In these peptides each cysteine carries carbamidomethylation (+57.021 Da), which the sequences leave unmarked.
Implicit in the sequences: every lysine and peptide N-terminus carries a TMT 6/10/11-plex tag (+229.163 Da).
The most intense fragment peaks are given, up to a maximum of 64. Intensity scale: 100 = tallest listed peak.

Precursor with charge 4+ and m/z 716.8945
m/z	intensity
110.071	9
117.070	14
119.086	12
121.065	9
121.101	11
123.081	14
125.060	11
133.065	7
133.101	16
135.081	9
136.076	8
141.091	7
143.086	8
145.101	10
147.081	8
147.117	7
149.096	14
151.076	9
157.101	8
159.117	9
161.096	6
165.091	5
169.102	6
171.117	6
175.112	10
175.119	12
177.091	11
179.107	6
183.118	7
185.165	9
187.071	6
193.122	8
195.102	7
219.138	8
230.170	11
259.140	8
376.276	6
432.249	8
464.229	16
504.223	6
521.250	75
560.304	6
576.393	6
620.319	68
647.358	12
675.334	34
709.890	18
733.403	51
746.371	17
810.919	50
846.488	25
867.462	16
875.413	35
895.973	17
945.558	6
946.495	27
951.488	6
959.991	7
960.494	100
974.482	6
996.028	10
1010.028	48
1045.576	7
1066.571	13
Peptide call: AMQDAEVSKSDIGEVILVGGMTR [very strong, 99%]
Mods: only the fixed ones
Elemental formula: C116[13C]8H212N30[15N]2O40S2
Mass error: +10.5 ppm
Cleavages seen: 17 of 22
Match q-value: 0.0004
Species: Mus musculus
Precursor neutral mass: 2863.549 Da
Residues whose order the peaks leave open: A1-M2, S8-K9, S10-D11, G20-T22
Annotation: 960.49 -> b14++; 521.25 -> y5; 620.32 -> y6; 733.40 -> y7; 810.92 -> b11++; 1010.03 -> b15++; 875.41 -> b6; 675.33 -> b4; 846.49 -> y8; 709.89 -> b9++; 895.97 -> b13++; 746.37 -> b5; 464.23 -> y4; 867.46 -> b12++; 1066.57 -> b16++; 175.12 -> y1; 647.36 -> internal SKSD; 230.17 -> cleaved tag; 259.14 -> y2-NH3; 432.25 -> b2; 195.10 -> y3-H2O++; 187.07 -> internal DA; 974.48 -> b7; 504.22 -> y5-NH3; 951.49 -> b14-H2O++; 560.30 -> b3; 945.56 -> y9

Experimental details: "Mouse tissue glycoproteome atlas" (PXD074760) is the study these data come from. The sample was prepared from Mus musculus. Conditions of this sample: strain: C57BL/6N; material: small intestine; extract: glycopeptide enriched (ZIC-HILIC); sex: 5 male and 5 female mice plus pooled reference in one TMT set. Proteins were digested with trypsin. Peptides were fragmented with HCD and the spectra were recorded on Orbitrap Exploris 240.